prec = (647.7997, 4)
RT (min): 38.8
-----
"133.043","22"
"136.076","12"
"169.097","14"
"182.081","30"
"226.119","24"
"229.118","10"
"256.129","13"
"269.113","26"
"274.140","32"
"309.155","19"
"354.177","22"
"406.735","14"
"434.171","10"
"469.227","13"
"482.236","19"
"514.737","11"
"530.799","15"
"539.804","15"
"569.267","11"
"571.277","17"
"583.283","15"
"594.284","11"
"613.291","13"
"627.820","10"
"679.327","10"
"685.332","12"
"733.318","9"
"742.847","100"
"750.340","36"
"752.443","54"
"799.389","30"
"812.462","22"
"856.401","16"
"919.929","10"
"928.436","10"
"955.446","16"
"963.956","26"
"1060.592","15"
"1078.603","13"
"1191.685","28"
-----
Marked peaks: y3 (274.140), y4 (434.171), y7 (733.318), b6 (679.327), b9++ (514.737), b10++ (571.277), b11++ (627.820), b12++ (685.332), b13++ (742.847), b14++ (799.389), b17++ (928.436), b18++ (963.956), y3-H2O (256.129), b17-NH3++ (919.929), PA internal (169.097), DI internal (229.118), immonium C(cam) (133.043)
Best match: NVDGRHPHDIIDDINSGAVEC(cam)PAS
Estimated probability: 99%
Mods: carbamidomethylation on C21 | Elemental formula: C106H166N34O40S | Calculated mass: 2587.1721 Da | Error: -0.9 ppm | Matched intensity: 43% | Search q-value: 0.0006 | Source protein: Large ribosomal subunit protein uL11 (RPL12, P30050) | Location: 142-165 | Species: Homo sapiens | Termini: one end was not made by the enzyme

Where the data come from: Source organism: Homo sapiens. The proteins had been digested by chymotrypsin. Recorded with HCD fragmentation (instrument: Q Exactive).